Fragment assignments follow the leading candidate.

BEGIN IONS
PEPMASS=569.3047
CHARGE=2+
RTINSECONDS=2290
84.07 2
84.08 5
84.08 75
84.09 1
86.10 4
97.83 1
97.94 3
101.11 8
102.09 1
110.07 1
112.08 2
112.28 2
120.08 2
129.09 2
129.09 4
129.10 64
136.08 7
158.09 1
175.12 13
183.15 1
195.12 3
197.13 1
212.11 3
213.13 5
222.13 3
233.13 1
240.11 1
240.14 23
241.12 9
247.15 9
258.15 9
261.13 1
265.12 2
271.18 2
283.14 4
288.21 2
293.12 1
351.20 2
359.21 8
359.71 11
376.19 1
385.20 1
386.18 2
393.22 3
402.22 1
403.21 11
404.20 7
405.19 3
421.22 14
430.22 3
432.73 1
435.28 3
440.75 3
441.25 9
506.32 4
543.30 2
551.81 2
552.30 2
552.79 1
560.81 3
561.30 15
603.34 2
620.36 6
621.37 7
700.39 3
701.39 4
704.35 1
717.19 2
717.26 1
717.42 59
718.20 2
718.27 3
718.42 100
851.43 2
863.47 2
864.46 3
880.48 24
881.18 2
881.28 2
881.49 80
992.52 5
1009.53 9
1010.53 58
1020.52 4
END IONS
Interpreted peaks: 175.12 y1, 288.21 y2, 435.28 y3, 506.32 y4, 620.36 y5, 717.42 y6, 359.21 y6 2+, 880.48 y7, 440.75 y7 2+, 1009.53 y8, 258.15 b2, 421.22 b3, 158.09 y1-NH3, 271.18 y2-NH3, 603.34 y5-NH3, 700.39 y6-NH3, 240.14 b2-H2O, 241.12 b2-NH3, 403.21 b3-H2O, 101.11 a1, 393.22 a3, 283.14 internal PNA, 430.22 internal PNAF, 543.30 internal PNAFI, 84.08 K-NH3 immonium, 86.10 L/I immonium, 120.08 F immonium, 136.08 Y immonium
Proposed peptides:
#1 KEYPNAFIR (secure)
Modified residues: none; Molecular formula: C53H80N14O14; Cleavages seen: 8 of 8; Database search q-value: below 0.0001; Taxon: Arabidopsis thaliana; Observed mass: 1136.595 Da; Stretches of unproven order: none

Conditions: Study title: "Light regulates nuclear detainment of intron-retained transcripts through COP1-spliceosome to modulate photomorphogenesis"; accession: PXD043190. Sample species: Arabidopsis thaliana. Conditions of this sample: genotype: DCS2 overexpression (YFP tag); treatment: immunoprecipitation bait DCS2 (YFP tag). The protease used was trypsin. The peptide ions were fragmented by HCD; the mass spectrometer was Orbitrap Fusion.